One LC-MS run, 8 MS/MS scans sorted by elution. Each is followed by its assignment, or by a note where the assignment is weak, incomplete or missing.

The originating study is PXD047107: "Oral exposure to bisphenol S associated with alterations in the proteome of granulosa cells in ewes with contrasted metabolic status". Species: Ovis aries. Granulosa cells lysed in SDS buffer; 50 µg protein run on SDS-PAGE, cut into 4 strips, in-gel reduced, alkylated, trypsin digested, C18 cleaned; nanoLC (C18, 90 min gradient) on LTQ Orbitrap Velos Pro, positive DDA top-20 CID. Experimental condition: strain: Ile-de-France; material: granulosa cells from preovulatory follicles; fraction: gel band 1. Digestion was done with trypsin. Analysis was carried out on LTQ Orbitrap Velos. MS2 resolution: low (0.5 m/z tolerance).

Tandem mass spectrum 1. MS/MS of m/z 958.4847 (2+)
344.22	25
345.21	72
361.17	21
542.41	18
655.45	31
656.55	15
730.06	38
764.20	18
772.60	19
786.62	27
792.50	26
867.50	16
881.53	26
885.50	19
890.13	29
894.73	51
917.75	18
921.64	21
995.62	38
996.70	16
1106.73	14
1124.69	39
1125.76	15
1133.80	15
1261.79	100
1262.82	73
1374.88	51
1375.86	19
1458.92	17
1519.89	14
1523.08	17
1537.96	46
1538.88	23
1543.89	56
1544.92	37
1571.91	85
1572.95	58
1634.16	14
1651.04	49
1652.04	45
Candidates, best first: unidentified

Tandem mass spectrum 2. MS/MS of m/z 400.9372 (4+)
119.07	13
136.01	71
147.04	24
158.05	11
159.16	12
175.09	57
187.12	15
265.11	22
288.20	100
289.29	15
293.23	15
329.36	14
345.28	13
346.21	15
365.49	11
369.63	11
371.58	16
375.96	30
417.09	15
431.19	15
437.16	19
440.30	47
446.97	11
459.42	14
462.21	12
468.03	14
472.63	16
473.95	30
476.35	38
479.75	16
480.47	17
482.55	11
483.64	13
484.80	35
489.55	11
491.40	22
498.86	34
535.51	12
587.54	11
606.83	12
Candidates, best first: no reliable match

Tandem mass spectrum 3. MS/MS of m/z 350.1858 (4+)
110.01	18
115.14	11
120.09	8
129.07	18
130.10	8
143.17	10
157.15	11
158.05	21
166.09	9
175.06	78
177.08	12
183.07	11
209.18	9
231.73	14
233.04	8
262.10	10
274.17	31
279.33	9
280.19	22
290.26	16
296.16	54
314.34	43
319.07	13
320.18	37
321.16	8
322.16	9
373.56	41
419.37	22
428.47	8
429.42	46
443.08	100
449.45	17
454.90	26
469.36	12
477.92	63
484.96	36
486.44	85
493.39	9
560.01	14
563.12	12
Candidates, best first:
  AAHPLSIEPIGVR with a calcium ion in place of two protons (+37.947 Da); the site is not settled [probable, 90%]
Ion assignments:
| m/z | ion |
|---|---|
| 110.01 | immonium H |
| 115.14 | a2+ |
| 143.17 | b2+ |
| 158.05 | y1-NH3+ |
| 175.06 | y1+ |
| 262.10 | b3-H2O+ |
| 274.17 | y2+ |
| 280.19 | b3+ |
| 419.37 | y11+++ |
| 429.42 | b8++ |
| 443.08 | y12+++ |
| 454.90 | y8++ |
| 477.92 | b9++ |
| 560.01 | y10++ |
| 563.12 | b11++ |

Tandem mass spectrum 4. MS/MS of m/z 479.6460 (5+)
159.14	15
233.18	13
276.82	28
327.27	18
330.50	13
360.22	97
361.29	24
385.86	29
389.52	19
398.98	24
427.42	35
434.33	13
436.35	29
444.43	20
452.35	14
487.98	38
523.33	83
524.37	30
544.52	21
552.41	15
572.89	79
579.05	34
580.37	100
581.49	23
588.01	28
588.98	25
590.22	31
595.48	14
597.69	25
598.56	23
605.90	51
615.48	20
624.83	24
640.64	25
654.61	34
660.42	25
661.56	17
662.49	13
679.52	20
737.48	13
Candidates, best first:
  GLRPGVVYEGQLISVQHYGQR with a calcium ion in place of two protons (+37.947 Da); the site is not settled [probable, 90%]
Ion assignments:
| m/z | ion |
|---|---|
| 327.27 | b3+ |
| 360.22 | y3+ |
| 361.29 | y3+ M+1 |
| 444.43 | y7++ |
| 487.98 | y8++ |
| 523.33 | y4+ |
| 524.37 | y4+ M+1 |
| 544.52 | y9++ |
| 552.41 | a6+ |
| 572.89 | y14+++ |
| 580.37 | b6+ |
| 581.49 | b6+ M+1 |
| 597.69 | b11++ |
| 605.90 | y15+++ |
| 654.61 | b12++ |
| 660.42 | y5+ |
| 679.52 | b7+ |

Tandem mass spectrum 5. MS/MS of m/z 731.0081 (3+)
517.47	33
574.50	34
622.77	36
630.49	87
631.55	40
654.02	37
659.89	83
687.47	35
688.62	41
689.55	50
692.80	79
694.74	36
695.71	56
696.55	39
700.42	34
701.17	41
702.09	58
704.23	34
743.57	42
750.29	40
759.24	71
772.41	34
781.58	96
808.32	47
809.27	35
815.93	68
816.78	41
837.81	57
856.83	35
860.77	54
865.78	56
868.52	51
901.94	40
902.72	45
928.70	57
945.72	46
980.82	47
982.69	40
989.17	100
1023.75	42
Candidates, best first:
  DVSC(cam)VNPPQVENAIIQNQK with a calcium ion in place of two protons (+37.947 Da); the site is not settled [probable, 90%]
Ion assignments:
| m/z | ion |
|---|---|
| 517.47 | y4+ |
| 630.49 | y5+ |
| 631.55 | y5+ M+1 |
| 689.55 | b12++ |
| 743.57 | y6+ |
| 759.24 | y13++ |
| 772.41 | b7+ |
| 781.58 | b14++ |
| 815.93 | y14++ |
| 865.78 | y15++ |
| 901.94 | b16++ |
| 928.70 | y8+ |
| 945.72 | y16++ |
| 989.17 | y17++ |

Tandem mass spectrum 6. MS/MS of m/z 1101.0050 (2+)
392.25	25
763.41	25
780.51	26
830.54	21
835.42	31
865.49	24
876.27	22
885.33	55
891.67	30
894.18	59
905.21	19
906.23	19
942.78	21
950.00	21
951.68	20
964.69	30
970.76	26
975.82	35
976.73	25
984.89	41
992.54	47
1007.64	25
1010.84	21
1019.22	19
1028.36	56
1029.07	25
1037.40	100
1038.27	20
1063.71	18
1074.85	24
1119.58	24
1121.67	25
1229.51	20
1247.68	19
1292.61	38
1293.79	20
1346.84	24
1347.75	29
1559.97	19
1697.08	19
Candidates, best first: not identified

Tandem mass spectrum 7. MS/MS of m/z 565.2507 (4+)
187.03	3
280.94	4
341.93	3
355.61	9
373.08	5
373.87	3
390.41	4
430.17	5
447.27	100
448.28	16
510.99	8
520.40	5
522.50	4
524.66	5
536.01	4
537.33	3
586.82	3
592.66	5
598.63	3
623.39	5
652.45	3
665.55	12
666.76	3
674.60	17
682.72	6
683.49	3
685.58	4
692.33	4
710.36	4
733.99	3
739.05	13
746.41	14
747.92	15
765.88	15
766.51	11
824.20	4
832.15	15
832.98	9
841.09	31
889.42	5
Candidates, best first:
  EGFGHLSPTGNTEFWLGNEK, carrying a calcium ion in place of two protons (+37.947 Da) at an undetermined site [probable, 90%]
Ion assignments:
| m/z | ion |
|---|---|
| 187.03 | b2+ |
| 280.94 | y5++ |
| 390.41 | y3+ |
| 447.27 | y4+ |
| 448.28 | y4+ M+1 |
| 674.60 | b13-H2O++ |
| 746.41 | y6+ |
| 747.92 | b14-H2O++ |
| 765.88 | y13++ |
| 841.09 | b15-H2O++ |

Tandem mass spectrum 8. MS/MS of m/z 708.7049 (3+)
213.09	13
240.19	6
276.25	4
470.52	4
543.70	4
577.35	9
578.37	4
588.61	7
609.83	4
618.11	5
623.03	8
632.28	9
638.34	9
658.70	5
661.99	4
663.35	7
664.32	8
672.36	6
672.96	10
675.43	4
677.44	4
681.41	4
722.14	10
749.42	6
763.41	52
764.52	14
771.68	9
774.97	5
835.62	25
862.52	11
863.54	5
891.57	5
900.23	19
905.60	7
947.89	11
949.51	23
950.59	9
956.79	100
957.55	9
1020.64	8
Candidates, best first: not identified